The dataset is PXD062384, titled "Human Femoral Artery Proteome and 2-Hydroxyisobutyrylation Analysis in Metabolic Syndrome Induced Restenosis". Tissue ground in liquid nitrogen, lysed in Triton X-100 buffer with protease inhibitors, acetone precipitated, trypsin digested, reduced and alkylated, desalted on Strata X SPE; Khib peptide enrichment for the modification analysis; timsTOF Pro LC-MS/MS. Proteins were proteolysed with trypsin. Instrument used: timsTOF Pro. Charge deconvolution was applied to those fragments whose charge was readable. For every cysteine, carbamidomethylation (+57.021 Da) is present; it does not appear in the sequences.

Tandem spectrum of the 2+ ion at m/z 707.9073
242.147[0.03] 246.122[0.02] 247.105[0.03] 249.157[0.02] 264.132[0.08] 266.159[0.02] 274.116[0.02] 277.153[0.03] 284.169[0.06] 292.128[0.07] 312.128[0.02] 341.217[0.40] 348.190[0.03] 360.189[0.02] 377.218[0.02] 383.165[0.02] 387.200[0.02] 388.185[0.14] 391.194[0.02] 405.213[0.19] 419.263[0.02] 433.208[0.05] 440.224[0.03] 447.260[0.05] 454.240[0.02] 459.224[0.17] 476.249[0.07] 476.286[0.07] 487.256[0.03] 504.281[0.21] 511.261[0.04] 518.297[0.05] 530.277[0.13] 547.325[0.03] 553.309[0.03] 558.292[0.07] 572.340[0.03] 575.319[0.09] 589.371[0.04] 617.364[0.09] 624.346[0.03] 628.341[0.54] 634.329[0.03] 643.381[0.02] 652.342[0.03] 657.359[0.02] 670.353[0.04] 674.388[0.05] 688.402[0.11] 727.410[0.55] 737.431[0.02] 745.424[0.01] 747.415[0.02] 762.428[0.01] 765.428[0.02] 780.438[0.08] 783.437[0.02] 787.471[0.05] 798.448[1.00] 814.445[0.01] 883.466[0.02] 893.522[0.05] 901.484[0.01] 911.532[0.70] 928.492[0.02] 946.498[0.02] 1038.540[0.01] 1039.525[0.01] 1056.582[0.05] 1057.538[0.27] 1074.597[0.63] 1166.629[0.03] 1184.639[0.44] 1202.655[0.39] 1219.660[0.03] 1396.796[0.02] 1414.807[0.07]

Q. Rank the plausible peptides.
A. VIQYLAVVASSHK
Confidence: 99%

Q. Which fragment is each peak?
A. 798.448 -> y_8, 911.532 -> y_9, 1074.597 -> y_10, 727.410 -> y_7, 628.341 -> y_6, 1184.639 -> y_11-H2O, 341.217 -> b_3, 1202.655 -> y_11, 504.281 -> b_4, 405.213 -> internal IQY, 688.402 -> b_6, 617.364 -> b_5, 780.438 -> y_8-H2O, 476.249 -> internal QYLA, 292.128 -> internal QY, 476.286 -> a_4, 1414.807 -> precursor, 284.169 -> y_2, 893.522 -> y_9-H2O, 787.471 -> b_7, 447.260 -> y_9-H2O^2, 518.297 -> internal IQYL, 1056.582 -> y_10-H2O, 589.371 -> a_5, 511.261 -> y_5-H2O, 348.190 -> internal YLA, 487.256 -> b_4-NH3, 440.224 -> y_4-H2O, 277.153 -> internal YL, 383.165 -> internal ASSH, 266.159 -> y_2-H2O, 312.128 -> internal SSH

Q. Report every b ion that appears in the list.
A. b3, b4, b5, b6 and b7.

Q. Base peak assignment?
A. m/z 798.448 is y_8: the last 8 residues (AVVASSHK), charge 1+.

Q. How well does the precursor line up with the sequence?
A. The deviation from the calculated m/z of 707.9063 is +1.4 ppm.

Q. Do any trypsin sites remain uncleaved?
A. Missed cleavages: none.